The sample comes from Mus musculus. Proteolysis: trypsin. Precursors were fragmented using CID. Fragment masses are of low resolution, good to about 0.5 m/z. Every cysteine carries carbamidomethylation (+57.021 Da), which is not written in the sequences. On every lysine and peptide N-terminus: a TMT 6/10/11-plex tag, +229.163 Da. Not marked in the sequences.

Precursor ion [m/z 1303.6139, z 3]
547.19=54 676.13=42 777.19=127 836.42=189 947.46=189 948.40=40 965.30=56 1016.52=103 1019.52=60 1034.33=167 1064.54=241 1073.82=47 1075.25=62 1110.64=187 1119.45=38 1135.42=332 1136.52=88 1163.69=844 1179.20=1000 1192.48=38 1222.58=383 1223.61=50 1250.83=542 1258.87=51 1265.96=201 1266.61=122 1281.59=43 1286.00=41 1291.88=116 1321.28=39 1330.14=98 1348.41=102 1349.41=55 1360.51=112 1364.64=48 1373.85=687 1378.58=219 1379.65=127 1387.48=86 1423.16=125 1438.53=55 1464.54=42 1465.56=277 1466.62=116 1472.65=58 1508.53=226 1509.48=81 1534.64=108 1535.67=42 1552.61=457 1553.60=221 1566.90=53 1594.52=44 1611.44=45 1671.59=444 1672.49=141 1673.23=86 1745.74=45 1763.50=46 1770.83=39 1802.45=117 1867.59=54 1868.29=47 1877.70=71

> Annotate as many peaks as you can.
547.19: y4
676.13: y5
777.19: y6
947.46: y8
1034.33: y9
1135.42: y10
1348.41: y13
1508.53: y14
1671.59: y15
1770.83: y16
1016.52: y18^2
1073.82: y19^2
1179.20: y21^2
1222.58: y22^2
1265.96: y23^2
1330.14: y24^2
1373.85: y25^2
1423.16: y26^2
1594.52: y29^2
965.30: b6
1163.69: b8
1378.58: b10
1465.56: b11
1552.61: b12
1877.70: b15
1019.52: b16^2
1119.45: b18^2
1387.48: b23^2
1566.90: b27^2
1802.45: b31^2
1867.59: b32^2
1364.64: y25-H2O^2
1360.51: b10-H2O
1534.64: b12-H2O
1110.64: b18-H2O^2
836.42: b5 or y15^2
1064.54: b7 or y19-H2O^2
1673.23: b29-H2O^2 or b29-NH3^2
1136.52: y10 M+1
1349.41: y13 M+1
1379.65: b10 M+1
1466.62: b11 M+1
1509.48: y14 M+1
1553.60: b12 M+1
1672.49: y15 M+1

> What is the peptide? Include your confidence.
QLSYDEVVSQSSPNNCTVYCGGVTSGLTEQLMR
Confidence: 99%

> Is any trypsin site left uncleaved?
Missed sites: 0.

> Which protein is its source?
Cytotoxic granule associated RNA binding protein TIA1 (Tia1, P52912), residues 199 to 231.

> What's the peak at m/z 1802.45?
Ion b31^2 is the peak at m/z 1802.45: the first 31 residues (QLSYDEVVSQSSPNNCTVYCGGVTSGLTEQL), charge 2+.